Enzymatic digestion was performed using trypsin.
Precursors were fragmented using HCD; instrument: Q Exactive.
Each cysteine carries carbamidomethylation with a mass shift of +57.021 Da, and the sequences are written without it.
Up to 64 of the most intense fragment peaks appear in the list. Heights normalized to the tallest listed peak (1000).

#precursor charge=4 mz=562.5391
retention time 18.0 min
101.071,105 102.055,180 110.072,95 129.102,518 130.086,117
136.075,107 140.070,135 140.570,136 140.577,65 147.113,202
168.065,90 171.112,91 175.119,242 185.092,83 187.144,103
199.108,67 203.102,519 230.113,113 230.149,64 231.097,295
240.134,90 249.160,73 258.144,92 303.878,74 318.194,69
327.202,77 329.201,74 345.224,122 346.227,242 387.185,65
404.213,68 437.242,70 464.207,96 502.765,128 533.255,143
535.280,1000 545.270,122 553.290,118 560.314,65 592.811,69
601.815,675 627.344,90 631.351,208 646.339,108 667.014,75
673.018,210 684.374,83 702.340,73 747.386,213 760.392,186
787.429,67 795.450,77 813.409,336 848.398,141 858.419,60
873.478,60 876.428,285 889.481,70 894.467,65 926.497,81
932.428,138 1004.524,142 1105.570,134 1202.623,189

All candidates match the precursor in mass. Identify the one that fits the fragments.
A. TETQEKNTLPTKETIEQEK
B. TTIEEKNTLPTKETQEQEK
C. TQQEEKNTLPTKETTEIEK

A = TETQEKNTLPTKETIEQEK. How many b and y ions does each candidate match? 16 for A, 4 for B and 2 for C.

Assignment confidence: 0.99
Annotated peaks:
- 101.071: immonium Q
- 102.055: immonium E
- 129.102: y1-H2O+
- 130.086: y1-NH3+
- 147.113: y1+
- 171.112: int. PT-CO
- 199.108: int. PT
- 203.102: a2+
- 230.113: int. TQ
- 230.149: int. TK
- 231.097: b2+
- 258.144: y2-H2O+
- 327.202: int. PTK
- 387.185: y3-NH3+
- 404.213: y3+
- 502.765: y8++
- 533.255: y4+
- 553.290: y9++
- 592.811: y10-H2O++
- 601.815: y10++
- 646.339: y5+
- 673.018: y17+++
- 747.386: y6+
- 858.419: y7-H2O+
- 876.428: y7+
- 894.467: y15++
- 932.428: b8+
- 1004.524: y8+
- 1105.570: y9+
- 1202.623: y10+